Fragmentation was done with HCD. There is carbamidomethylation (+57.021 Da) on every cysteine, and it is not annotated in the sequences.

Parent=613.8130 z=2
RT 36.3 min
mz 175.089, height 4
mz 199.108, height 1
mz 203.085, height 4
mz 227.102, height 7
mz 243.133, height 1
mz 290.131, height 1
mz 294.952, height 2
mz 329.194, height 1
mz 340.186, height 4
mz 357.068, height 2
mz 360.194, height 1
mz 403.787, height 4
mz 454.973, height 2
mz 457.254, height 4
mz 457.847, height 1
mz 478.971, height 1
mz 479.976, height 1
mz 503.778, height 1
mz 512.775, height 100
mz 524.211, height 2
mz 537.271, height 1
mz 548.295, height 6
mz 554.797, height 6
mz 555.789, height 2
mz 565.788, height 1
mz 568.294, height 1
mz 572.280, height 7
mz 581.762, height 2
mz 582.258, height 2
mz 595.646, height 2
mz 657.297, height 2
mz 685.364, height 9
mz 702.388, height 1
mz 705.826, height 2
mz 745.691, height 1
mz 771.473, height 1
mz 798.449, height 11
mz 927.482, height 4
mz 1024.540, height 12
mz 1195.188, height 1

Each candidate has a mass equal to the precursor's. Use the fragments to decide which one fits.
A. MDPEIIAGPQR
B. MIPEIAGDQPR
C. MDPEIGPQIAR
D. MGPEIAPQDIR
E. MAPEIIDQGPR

Option E: MAPEIIDQGPR. Number of matched b and y ions: 2 for A, 2 for B, 1 for C, 1 for D and 10 for E.

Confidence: near certain
Identified fragments: {"y9++": 512.775, "y9": 1024.540, "y7": 798.449, "y6": 685.364, "y5": 572.280, "int(PE)": 227.102, "y10++": 548.295, "y8": 927.482, "b2": 203.085, "int(PEI)": 340.186, "y4": 457.254, "a2": 175.089, "int(EI)": 243.133, "y3": 329.194, "int(PE-CO)": 199.108}